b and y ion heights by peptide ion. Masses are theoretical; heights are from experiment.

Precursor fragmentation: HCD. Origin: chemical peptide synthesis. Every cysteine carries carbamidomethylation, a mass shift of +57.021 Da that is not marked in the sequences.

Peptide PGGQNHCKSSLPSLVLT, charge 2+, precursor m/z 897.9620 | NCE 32
m/z: 233.150; Int: 6 [y2]
m/z: 340.162; Int: 6 [b4]
m/z: 454.204; Int: 5 [b5]
m/z: 583.772; Int: 28 [b11²⁺]
m/z: 591.263; Int: 15 [b6]
m/z: 629.387; Int: 19 [y6]
m/z: 632.299; Int: 14 [b12²⁺]
m/z: 675.815; Int: 31 [b13²⁺]
m/z: 732.357; Int: 100 [b14²⁺]
m/z: 751.294; Int: 13 [b7]
m/z: 781.891; Int: 94 [b15²⁺]
m/z: 838.433; Int: 29 [b16²⁺]
m/z: 879.389; Int: 12 [b8]
m/z: 966.421; Int: 6 [b9]
m/z: 1166.537; Int: 67 [b11]

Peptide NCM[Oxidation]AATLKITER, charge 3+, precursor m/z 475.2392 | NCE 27
m/z: 175.119; Int: 12 [y1]
m/z: 259.650; Int: 4 [y4²⁺]
m/z: 275.081; Int: 22 [b2]
m/z: 304.162; Int: 3 [y2]
m/z: 323.698; Int: 12 [y5²⁺]
m/z: 380.240; Int: 7 [y6²⁺]
m/z: 405.209; Int: 22 [y3]
m/z: 422.116; Int: 4 [b3]
m/z: 430.764; Int: 27 [y7²⁺]
m/z: 466.282; Int: 32 [y8²⁺]
m/z: 493.153; Int: 3 [b4]
m/z: 501.801; Int: 84 [y9²⁺]
m/z: 518.293; Int: 40 [y4]
m/z: 564.190; Int: 3 [b5]
m/z: 575.318; Int: 100 [y10²⁺]
m/z: 646.388; Int: 15 [y5]
m/z: 655.334; Int: 53 [y11²⁺]
m/z: 665.238; Int: 4 [b6]
m/z: 759.472; Int: 5 [y6]
m/z: 931.557; Int: 4 [y8]

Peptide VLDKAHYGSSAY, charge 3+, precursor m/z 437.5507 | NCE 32
m/z: 182.081; Int: 100 [y1]
m/z: 213.160; Int: 19 [b2]
m/z: 253.118; Int: 4 [y2]
m/z: 328.187; Int: 3 [b3]
m/z: 332.692; Int: 3 [b6²⁺]
m/z: 414.224; Int: 2 [b7²⁺]
m/z: 442.735; Int: 11 [b8²⁺]
m/z: 486.251; Int: 6 [b9²⁺]
m/z: 527.319; Int: 3 [b5]
m/z: 529.767; Int: 3 [b10²⁺]
m/z: 664.378; Int: 14 [b6]
m/z: 827.441; Int: 3 [b7]
m/z: 884.462; Int: 2 [b8]
m/z: 971.495; Int: 3 [b9]

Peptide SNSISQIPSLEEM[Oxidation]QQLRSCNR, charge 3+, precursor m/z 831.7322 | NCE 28
m/z: 202.082; Int: 18 [b2]
m/z: 289.114; Int: 19 [b3]
m/z: 402.198; Int: 4 [b4]
m/z: 489.230; Int: 2 [b5]
m/z: 617.289; Int: 4 [b6]
m/z: 669.306; Int: 2 [y10²⁺]
m/z: 730.373; Int: 6 [b7]
m/z: 790.369; Int: 1 [y12²⁺]
m/z: 882.412; Int: 100 [y14²⁺]
m/z: 938.954; Int: 13 [y15²⁺]
m/z: 1002.983; Int: 7 [y16²⁺]
m/z: 1046.499; Int: 40 [y17²⁺]
m/z: 1103.041; Int: 4 [y18²⁺]

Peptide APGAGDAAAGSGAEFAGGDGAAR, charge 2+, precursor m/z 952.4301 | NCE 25
m/z: 169.097; Int: 11 [b2]
m/z: 175.119; Int: 18 [y1]
m/z: 226.119; Int: 27 [b3]
m/z: 246.156; Int: 9 [y2]
m/z: 297.156; Int: 27 [b4]
m/z: 317.193; Int: 3 [y3]
m/z: 354.177; Int: 10 [b5]
m/z: 374.215; Int: 73 [y4]
m/z: 469.204; Int: 51 [b6]
m/z: 489.242; Int: 6 [y5]
m/z: 540.241; Int: 57 [b7]
m/z: 546.263; Int: 11 [y6]
m/z: 603.284; Int: 49 [y7]
m/z: 611.278; Int: 72 [b8]
m/z: 647.295; Int: 1 [y15²⁺]
m/z: 674.322; Int: 33 [y8]
m/z: 682.315; Int: 64 [b9]
m/z: 682.813; Int: 2 [y16²⁺]
m/z: 739.337; Int: 17 [b10]
m/z: 804.356; Int: 6 [y19²⁺]
m/z: 821.390; Int: 37 [y9]
m/z: 826.369; Int: 18 [b11]
m/z: 839.874; Int: 3 [y20²⁺]
m/z: 868.385; Int: 16 [y21²⁺]
m/z: 883.390; Int: 7 [b12]
m/z: 916.912; Int: 68 [y22²⁺]
m/z: 950.433; Int: 27 [y10]
m/z: 954.428; Int: 11 [b13]
m/z: 1021.470; Int: 13 [y11]
m/z: 1078.491; Int: 40 [y12]
m/z: 1083.470; Int: 11 [b14]
m/z: 1165.523; Int: 29 [y13]
m/z: 1222.545; Int: 100 [y14]
m/z: 1230.539; Int: 8 [b15]
m/z: 1293.582; Int: 70 [y15]
m/z: 1301.576; Int: 8 [b16]
m/z: 1358.597; Int: 2 [b17]
m/z: 1364.619; Int: 42 [y16]
m/z: 1435.656; Int: 16 [y17]
m/z: 1530.646; Int: 6 [b19]
m/z: 1550.683; Int: 6 [y18]
m/z: 1607.704; Int: 11 [y19]
m/z: 1735.763; Int: 6 [y21]

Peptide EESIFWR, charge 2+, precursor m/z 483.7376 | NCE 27
m/z: 175.119; Int: 10 [y1]
m/z: 259.092; Int: 6 [b2]
m/z: 311.179; Int: 2 [y4²⁺]
m/z: 346.124; Int: 2 [b3]
m/z: 354.695; Int: 1 [y5²⁺]
m/z: 361.198; Int: 28 [y2]
m/z: 459.209; Int: 1 [b4]
m/z: 508.267; Int: 100 [y3]
m/z: 621.351; Int: 12 [y4]
m/z: 708.383; Int: 45 [y5]
m/z: 837.425; Int: 3 [y6]

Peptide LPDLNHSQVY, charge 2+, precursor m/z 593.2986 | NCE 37
m/z: 182.081; Int: 100 [y1]
m/z: 211.144; Int: 19 [b2]
m/z: 281.150; Int: 32 [y2]
m/z: 326.171; Int: 39 [b3]
m/z: 345.682; Int: 9 [b6²⁺]
m/z: 374.175; Int: 15 [y6²⁺]
m/z: 389.198; Int: 19 [b7²⁺]
m/z: 409.208; Int: 3 [y3]
m/z: 430.717; Int: 3 [y7²⁺]
m/z: 453.227; Int: 20 [b8²⁺]
m/z: 536.757; Int: 5 [y9²⁺]
m/z: 553.298; Int: 13 [b5]
m/z: 633.299; Int: 18 [y5]
m/z: 690.357; Int: 21 [b6]
m/z: 747.342; Int: 11 [y6]
m/z: 777.389; Int: 29 [b7]
m/z: 860.426; Int: 9 [y7]
m/z: 905.448; Int: 22 [b8]
m/z: 975.453; Int: 16 [y8]
m/z: 1004.516; Int: 3 [b9]
m/z: 1072.506; Int: 14 [y9]

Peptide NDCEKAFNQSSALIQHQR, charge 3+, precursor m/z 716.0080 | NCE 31
m/z: 175.119; Int: 97 [y1]
m/z: 220.622; Int: 14 [y3²⁺]
m/z: 230.077; Int: 34 [b2]
m/z: 303.178; Int: 39 [y2]
m/z: 341.193; Int: 27 [y5²⁺]
m/z: 390.108; Int: 26 [b3]
m/z: 397.735; Int: 22 [y6²⁺]
m/z: 433.254; Int: 11 [y7²⁺]
m/z: 440.236; Int: 54 [y3]
m/z: 476.770; Int: 18 [y8²⁺]
m/z: 519.150; Int: 18 [b4]
m/z: 520.286; Int: 15 [y9²⁺]
m/z: 554.230; Int: 34 [b9²⁺]
m/z: 568.295; Int: 100 [y4]
m/z: 641.262; Int: 13 [b11²⁺]
m/z: 647.245; Int: 15 [b5]
m/z: 681.379; Int: 100 [y5]
m/z: 714.871; Int: 14 [y12²⁺]
m/z: 718.282; Int: 14 [b6]
m/z: 750.389; Int: 46 [y13²⁺]
m/z: 794.463; Int: 65 [y6]
m/z: 814.437; Int: 25 [y14²⁺]
m/z: 865.500; Int: 36 [y7]
m/z: 952.532; Int: 74 [y8]
m/z: 979.394; Int: 16 [b8]
m/z: 1039.564; Int: 47 [y9]

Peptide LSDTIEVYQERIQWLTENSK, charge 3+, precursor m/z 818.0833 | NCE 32
m/z: 147.113; Int: 19 [y1]
m/z: 201.123; Int: 38 [b2]
m/z: 234.145; Int: 16 [y2]
m/z: 316.150; Int: 12 [b3]
m/z: 348.188; Int: 20 [y3]
m/z: 417.198; Int: 33 [b4]
m/z: 477.230; Int: 15 [y4]
m/z: 530.282; Int: 7 [b5]
m/z: 578.278; Int: 38 [y5]
m/z: 691.362; Int: 24 [y6]
m/z: 702.367; Int: 14 [y11²⁺]
m/z: 758.393; Int: 8 [b7]
m/z: 766.397; Int: 25 [y12²⁺]
m/z: 847.928; Int: 59 [y13²⁺]
m/z: 877.441; Int: 16 [y7]
m/z: 897.463; Int: 45 [y14²⁺]
m/z: 961.984; Int: 100 [y15²⁺]
m/z: 1018.526; Int: 45 [y16²⁺]
m/z: 1069.050; Int: 29 [y17²⁺]
m/z: 1126.563; Int: 30 [y18²⁺]
m/z: 1170.079; Int: 25 [y19²⁺]

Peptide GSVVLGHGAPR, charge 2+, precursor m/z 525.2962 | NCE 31
m/z: 145.061; Int: 5 [b2]
m/z: 175.119; Int: 29 [y1]
m/z: 244.129; Int: 30 [b3]
m/z: 269.148; Int: 7 [y5²⁺]
m/z: 272.172; Int: 28 [y2]
m/z: 297.659; Int: 7 [y6²⁺]
m/z: 343.198; Int: 39 [b4]
m/z: 354.195; Int: 27 [b8²⁺]
m/z: 354.201; Int: 27 [y7²⁺]
m/z: 400.230; Int: 55 [y4]
m/z: 403.735; Int: 24 [y8²⁺]
m/z: 453.269; Int: 17 [y9²⁺]
m/z: 537.289; Int: 13 [y5]
m/z: 594.311; Int: 100 [y6]
m/z: 707.383; Int: 71 [b8]
m/z: 707.395; Int: 71 [y7]
m/z: 806.463; Int: 27 [y8]

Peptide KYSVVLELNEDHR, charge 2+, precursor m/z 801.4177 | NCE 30
m/z: 175.119; Int: 18 [y1]
m/z: 292.166; Int: 14 [b2]
m/z: 312.178; Int: 100 [y2]
m/z: 379.198; Int: 6 [b3]
m/z: 427.205; Int: 6 [y3]
m/z: 478.266; Int: 13 [b4]
m/z: 513.254; Int: 2 [y8²⁺]
m/z: 556.247; Int: 4 [y4]
m/z: 562.788; Int: 2 [y9²⁺]
m/z: 577.334; Int: 15 [b5]
m/z: 655.839; Int: 10 [y11²⁺]
m/z: 670.290; Int: 14 [y5]
m/z: 690.419; Int: 10 [b6]
m/z: 737.370; Int: 7 [y12²⁺]
m/z: 783.374; Int: 25 [y6]
m/z: 819.461; Int: 6 [b7]
m/z: 912.417; Int: 34 [y7]
m/z: 932.545; Int: 5 [b8]
m/z: 1025.501; Int: 48 [y8]
m/z: 1124.569; Int: 33 [y9]
m/z: 1223.638; Int: 8 [y10]
m/z: 1290.658; Int: 12 [b11]
m/z: 1310.670; Int: 20 [y11]
m/z: 1427.717; Int: 1 [b12]
m/z: 1473.733; Int: 5 [y12]

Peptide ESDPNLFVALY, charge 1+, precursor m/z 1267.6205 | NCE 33
m/z: 182.081; Int: 2 [y1]
m/z: 217.082; Int: 3 [b2]
m/z: 295.165; Int: 10 [y2]
m/z: 332.109; Int: 20 [b3]
m/z: 543.205; Int: 26 [b5]
m/z: 656.289; Int: 100 [b6]
m/z: 803.357; Int: 90 [b7]
m/z: 902.425; Int: 42 [b8]
m/z: 973.463; Int: 23 [b9]